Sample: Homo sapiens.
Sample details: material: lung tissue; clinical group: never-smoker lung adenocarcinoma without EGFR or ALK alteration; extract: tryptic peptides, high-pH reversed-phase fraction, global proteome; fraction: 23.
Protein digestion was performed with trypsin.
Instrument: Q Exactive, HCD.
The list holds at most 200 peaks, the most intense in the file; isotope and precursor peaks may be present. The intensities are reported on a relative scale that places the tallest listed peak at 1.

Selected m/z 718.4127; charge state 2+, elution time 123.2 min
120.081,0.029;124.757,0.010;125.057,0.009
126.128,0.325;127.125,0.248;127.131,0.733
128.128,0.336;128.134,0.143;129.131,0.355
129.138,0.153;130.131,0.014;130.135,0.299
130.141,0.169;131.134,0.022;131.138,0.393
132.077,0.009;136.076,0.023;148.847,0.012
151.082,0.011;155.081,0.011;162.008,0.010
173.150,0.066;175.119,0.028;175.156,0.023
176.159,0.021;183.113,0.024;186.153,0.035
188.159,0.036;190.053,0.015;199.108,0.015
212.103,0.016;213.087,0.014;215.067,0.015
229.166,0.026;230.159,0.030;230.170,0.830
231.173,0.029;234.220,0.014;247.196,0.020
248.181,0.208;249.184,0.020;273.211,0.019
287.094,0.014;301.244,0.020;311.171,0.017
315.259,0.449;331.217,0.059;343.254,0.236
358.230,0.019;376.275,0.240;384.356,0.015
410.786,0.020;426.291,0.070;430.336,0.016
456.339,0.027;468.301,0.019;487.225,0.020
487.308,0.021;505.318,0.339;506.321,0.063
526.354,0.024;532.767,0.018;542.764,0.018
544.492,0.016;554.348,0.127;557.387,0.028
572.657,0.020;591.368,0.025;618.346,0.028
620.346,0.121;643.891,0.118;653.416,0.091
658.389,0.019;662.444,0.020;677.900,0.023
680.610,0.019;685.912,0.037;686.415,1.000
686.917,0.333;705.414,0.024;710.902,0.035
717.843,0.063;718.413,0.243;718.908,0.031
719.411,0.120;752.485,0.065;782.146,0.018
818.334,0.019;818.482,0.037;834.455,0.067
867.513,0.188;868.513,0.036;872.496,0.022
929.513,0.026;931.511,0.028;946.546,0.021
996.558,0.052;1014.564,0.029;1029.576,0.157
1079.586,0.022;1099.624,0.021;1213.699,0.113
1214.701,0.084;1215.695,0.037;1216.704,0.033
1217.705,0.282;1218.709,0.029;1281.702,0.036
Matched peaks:
ion	m/z
y1 +K[TMT6plex]	376.275
y2 +E	505.318
y3 +D	620.346
y5 +VV	818.482
y6 +Q	946.546
b1 +[TMT6plex]-I	343.254
b3 +M[Oxidation]Q	618.346
b6 +VVD	931.511
y2-H2O	487.308
y6-NH3	929.513
y7-CH4SO	1029.576
b2-CH4SO	426.291
b3-CH4SO	554.348
b4-CH4SO	653.416
b5-CH4SO	752.485
b6-CH4SO	867.513
b7-CH4SO	996.558
a1	315.259
parent-CH4SO++	686.415
parent++	718.413
cleaved tag	230.170
tag reporter	126.128
tag reporter	127.125
tag reporter	127.131
tag reporter	128.128
tag reporter	128.134
tag reporter	129.131
tag reporter	129.138
tag reporter	130.131
tag reporter	130.135
tag reporter	130.141
tag reporter	131.134
tag reporter	131.138
cleaved tag isotope	231.173
y2 isotope	506.321
parent-CH4SO++ isotope	686.917
parent++ isotope	718.908
b6-CH4SO isotope	868.513
Interpretation: [TMT6plex]-IM[Oxidation]QVVDEK[TMT6plex] (confidence 0.99)
Calculated mass: 1434.8158 Da; Intensity explained: 77%; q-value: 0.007; From protein: Acid ceramidase (ASAH1, Q13510); Position in protein: 93-100; Organism: Homo sapiens; Precursor neutral mass: 1434.811 Da